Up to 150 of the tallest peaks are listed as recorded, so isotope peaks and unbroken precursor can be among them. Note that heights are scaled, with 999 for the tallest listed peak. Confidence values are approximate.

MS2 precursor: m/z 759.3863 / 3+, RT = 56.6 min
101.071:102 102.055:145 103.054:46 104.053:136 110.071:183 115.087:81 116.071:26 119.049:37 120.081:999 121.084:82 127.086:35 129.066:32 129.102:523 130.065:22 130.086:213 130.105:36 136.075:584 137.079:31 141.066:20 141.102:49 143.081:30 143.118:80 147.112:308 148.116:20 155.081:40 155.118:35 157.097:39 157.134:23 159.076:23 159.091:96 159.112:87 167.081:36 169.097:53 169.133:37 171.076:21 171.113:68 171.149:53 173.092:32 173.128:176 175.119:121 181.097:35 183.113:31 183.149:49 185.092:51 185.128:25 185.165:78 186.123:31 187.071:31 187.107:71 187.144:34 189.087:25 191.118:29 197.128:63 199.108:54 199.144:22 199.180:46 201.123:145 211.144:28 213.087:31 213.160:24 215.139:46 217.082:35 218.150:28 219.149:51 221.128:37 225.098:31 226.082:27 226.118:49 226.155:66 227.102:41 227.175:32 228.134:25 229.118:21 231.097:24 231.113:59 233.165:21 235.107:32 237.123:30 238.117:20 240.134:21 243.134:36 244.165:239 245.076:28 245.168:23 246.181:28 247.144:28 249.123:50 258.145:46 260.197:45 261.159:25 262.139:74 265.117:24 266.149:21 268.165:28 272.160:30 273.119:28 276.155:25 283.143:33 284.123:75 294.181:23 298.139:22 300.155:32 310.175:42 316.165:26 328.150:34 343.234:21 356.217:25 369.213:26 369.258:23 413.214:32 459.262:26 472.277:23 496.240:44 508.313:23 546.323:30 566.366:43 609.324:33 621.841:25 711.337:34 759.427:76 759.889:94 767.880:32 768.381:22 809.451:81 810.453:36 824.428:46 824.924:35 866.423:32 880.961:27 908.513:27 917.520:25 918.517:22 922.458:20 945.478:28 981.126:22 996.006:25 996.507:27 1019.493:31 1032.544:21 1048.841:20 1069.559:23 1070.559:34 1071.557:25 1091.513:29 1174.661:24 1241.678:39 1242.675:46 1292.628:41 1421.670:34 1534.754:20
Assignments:
mz,ion
147.11,y1 +K
246.18,y2 +V
546.32,y5 +GDK
917.52,y7 +WK(cam)
459.26,y7^2
1032.54,y8 +D
1292.63,y10 +ME
1421.67,y11 +E
711.34,y11^2
1534.75,y12 +I
767.88,y12^2
824.43,y13^2 +L
880.96,y14^2 +L
945.48,y15^2 +E
996.01,y16^2 +T
129.10,y1-H2O
130.09,y1-NH3
472.28,y4-NH3
102.06,immonium E
104.05,immonium M
159.09,immonium W
130.11,y1-H2O 13C
148.12,y1 13C
768.38,y12^2 13C
824.92,y13^2 13C
918.52,y7 13C
996.51,y16^2 13C
Ranked matches:
1. MGPTELLIEMEDWK(cam)GDKVK | very weak
2. MGPTELLIEMEDWKGDK(cam)VK | very weak
Measured neutral mass: 2275.137 Da

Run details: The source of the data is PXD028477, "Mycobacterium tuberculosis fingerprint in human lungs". Organisms in this study: Homo sapiens and Mycobacterium tuberculosis H37Rv. Recorded for this sample: material: exhaled breath condensate; extract: total protein, trypsin digest. Proteins were digested with trypsin. Recorded on Q Exactive HF-X.